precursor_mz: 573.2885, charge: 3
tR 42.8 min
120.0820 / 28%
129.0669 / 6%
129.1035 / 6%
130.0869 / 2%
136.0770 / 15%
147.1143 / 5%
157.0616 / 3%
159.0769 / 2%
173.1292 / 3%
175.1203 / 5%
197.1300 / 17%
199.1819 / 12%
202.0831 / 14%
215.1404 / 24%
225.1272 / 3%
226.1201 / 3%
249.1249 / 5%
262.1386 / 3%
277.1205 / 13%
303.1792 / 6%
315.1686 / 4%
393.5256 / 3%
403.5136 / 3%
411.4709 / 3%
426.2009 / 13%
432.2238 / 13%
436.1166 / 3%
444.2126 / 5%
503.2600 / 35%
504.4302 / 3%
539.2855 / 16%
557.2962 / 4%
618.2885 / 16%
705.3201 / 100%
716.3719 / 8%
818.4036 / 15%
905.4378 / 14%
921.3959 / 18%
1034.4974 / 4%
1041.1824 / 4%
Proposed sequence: QISN[+0.9840]LQQSISDAEQR 0.50; else Q[+0.9840]ISNLQQSISDAEQR 0.45
The peaks do not settle the modification site.
Source protein: Keratin, type II cytoskeletal 1 (KRT1, P04264)
Assigned peaks (first sequence): y1 at 175.1203, b2-NH3 at 225.1272, y2 at 303.1792, b4-H2O at 426.2009, y3 at 432.2238, b4 at 444.2126, y4 at 503.2600, b5-H2O at 539.2855, b5 at 557.2962, y5 at 618.2885, y6 at 705.3201, y7 at 818.4036, y8 at 905.4378

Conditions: The sample was prepared from Homo sapiens. For digestion, trypsin was used. MS2 fragmentation method: HCD.